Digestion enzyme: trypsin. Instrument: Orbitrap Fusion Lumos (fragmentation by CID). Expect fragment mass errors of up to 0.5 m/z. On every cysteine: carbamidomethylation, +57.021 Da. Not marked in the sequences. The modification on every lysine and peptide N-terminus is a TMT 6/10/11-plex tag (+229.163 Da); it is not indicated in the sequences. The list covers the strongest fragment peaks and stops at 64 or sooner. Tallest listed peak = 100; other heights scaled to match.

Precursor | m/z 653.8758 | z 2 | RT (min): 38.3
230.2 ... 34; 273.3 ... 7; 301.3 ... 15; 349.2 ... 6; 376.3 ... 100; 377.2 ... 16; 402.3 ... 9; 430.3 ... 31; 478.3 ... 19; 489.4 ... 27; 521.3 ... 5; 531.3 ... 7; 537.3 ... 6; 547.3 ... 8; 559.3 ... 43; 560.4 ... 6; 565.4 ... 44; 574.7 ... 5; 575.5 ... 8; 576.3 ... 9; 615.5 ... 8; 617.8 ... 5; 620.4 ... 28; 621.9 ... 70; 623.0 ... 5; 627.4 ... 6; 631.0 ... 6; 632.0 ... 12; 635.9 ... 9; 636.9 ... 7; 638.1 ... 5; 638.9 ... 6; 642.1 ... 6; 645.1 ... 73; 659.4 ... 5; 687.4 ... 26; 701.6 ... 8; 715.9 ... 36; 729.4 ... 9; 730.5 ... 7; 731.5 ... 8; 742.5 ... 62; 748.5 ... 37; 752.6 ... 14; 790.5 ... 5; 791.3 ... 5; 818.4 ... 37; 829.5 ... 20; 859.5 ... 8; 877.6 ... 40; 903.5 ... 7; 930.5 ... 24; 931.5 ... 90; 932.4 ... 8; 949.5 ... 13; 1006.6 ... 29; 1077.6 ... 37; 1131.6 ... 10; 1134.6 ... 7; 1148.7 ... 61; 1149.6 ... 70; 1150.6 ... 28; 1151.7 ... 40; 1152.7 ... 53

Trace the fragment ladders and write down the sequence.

Since the precursor at m/z 653.8758 has charge 2+, its neutral mass is 1305.737 Da.

With water plus a proton (19.018) as the starting point, the y ladder from the C-terminus reads:
y1 376.3: +357.3 = K(+229.16)
y2 489.4: +113.1 = L/I
y3 620.4: +131.0 = M
y4 748.5: +128.1 = Q
y5 877.6: +129.1 = E
y6 1006.6: +129.0 = E
The whole peptide (MH+) lies 300.1 above the last y ion, matching A with the terminal +229.16

Reading from the N-terminal end, the b series starts at a proton (1.007):
b1 301.3: +300.3 = A with the terminal +229.16
b2 430.3: +129.0 = E
b3 559.3: +129.0 = E
b4 687.4: +128.1 = Q
b5 818.4: +131.0 = M
b6 931.5: +113.1 = L/I
MH+ minus water minus the last b ion: 357.2 = K(+229.16)

Calculated mass 1305.737 Da; matched peptide AEEQMLK. These steps cannot tell L from I.

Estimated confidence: confident
Marked peaks: a(1) at 273.3, b(1) at 301.3, y(1) at 376.3, y(1) iso1 at 377.2, a(2) at 402.3, b(2) at 430.3, y(2) at 489.4, a(3) at 531.3, b(3) at 559.3, b(3) iso1 at 560.4, y(3) at 620.4, precursor-H2O(2+) at 645.1, a(4) at 659.4, b(4) at 687.4, y(4)-NH3 at 731.5, y(4) at 748.5, a(5) at 790.5, b(5) at 818.4, y(5)-H2O at 859.5, y(5) at 877.6, a(6) at 903.5, b(6) at 931.5, b(6) iso1 at 932.4, y(6) at 1006.6